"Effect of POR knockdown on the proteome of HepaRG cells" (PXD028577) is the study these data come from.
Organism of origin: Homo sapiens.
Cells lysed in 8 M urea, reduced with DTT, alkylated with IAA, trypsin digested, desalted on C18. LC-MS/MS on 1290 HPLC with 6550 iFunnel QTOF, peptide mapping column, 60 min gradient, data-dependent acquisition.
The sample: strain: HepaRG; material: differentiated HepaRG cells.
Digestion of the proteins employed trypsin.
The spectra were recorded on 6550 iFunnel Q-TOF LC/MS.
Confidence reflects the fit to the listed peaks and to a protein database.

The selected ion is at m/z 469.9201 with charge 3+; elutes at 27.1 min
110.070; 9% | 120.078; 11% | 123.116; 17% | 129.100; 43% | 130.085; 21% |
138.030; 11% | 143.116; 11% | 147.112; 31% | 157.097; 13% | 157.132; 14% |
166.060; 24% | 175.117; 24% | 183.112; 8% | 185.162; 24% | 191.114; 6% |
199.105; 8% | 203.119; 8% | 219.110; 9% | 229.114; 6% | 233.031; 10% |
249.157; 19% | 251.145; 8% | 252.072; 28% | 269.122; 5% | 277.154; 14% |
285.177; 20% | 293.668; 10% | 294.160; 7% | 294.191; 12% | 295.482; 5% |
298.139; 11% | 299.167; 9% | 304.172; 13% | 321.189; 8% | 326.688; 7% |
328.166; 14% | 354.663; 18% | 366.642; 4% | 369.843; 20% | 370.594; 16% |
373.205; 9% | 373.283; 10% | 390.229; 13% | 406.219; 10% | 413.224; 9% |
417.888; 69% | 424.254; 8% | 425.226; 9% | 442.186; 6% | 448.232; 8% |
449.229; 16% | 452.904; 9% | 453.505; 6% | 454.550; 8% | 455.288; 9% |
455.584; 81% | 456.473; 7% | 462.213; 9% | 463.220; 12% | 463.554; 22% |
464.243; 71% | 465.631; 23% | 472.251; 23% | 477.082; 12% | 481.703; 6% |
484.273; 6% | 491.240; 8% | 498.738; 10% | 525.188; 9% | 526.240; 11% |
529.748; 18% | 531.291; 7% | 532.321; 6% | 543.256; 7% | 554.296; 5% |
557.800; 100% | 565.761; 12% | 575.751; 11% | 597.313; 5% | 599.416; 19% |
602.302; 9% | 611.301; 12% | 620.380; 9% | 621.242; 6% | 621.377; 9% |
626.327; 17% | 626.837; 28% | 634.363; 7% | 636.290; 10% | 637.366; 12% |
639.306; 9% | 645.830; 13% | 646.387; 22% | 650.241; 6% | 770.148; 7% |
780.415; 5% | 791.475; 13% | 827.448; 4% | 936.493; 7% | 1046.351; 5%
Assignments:
y1 +R: 175.117
y4 +PAE: 472.251
y7++ +PEL: 406.219
y8++ +R: 484.273
y9++ +F: 557.800
y10++ +H: 626.327
y10+++: 417.888
b1 +[+43.0058]-I: 157.097
b2 +H: 294.160
b4++ +FR: 299.167
b7 +PEL: 936.493
a1: 129.100
a3: 413.224
precursor-NH3+++: 464.243
internal PAE: 298.139
immonium H: 110.070
immonium F: 120.078
Candidates:
1. [+43.0058]-IHFRPELPAER	85%
Modifications: carbamylation on the N-terminus | Monoisotopic mass: 1406.7419 Da | Mass error: -2.4 ppm | Protein: Amine oxidase [flavin-containing] A (MAOA, P21397) | Residues: 281-291 | Taxon: Homo sapiens | Order not fixed by the main ion series: P5-L7, P8-E10